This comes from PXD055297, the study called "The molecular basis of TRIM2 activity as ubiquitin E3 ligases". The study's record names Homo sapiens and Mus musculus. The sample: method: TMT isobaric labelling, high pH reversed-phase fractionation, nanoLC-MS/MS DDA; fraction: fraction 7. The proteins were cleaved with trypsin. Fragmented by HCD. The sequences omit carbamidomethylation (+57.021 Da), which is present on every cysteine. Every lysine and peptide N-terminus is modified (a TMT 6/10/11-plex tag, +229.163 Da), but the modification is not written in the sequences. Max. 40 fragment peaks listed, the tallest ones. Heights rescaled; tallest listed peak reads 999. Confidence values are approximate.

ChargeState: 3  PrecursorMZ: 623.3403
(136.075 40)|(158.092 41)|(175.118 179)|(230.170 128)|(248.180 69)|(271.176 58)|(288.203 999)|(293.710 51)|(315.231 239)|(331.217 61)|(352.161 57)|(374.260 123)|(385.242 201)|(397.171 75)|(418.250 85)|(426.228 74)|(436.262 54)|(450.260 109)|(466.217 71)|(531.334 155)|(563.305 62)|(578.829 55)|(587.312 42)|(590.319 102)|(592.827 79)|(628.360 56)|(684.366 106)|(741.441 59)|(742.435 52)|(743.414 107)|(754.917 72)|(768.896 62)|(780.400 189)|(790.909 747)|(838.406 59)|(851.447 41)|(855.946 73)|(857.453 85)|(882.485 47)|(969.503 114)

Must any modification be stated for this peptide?
No, there is none to report.

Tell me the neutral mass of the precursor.
With 1.00728 as the proton mass, (m/z − 1.00728) × 3 = 1866.999 Da.

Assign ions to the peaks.
  288.20 y_2
  790.91 b_13++
  175.12 y_1
  531.33 b_3
  230.17 whole tag
  969.50 y_9
  450.26 b_6++
  743.41 b_5
  684.37 y_6
  418.25 b_2
  592.83 b_9++
  397.17 int PPSD
  563.31 y_10++
  271.18 y_2-NH3
  882.49 b_6-NH3
  587.31 y_5
  158.09 y_1-NH3

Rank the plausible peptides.
1. STLPDRPSTPPSDLR	0.99

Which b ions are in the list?
b2, b3, b5, b6, b9 and b13.

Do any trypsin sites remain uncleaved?
Zero missed sites.

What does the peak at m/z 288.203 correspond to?
m/z 288.203: y_2, the last 2 residues (LR), charge 1+.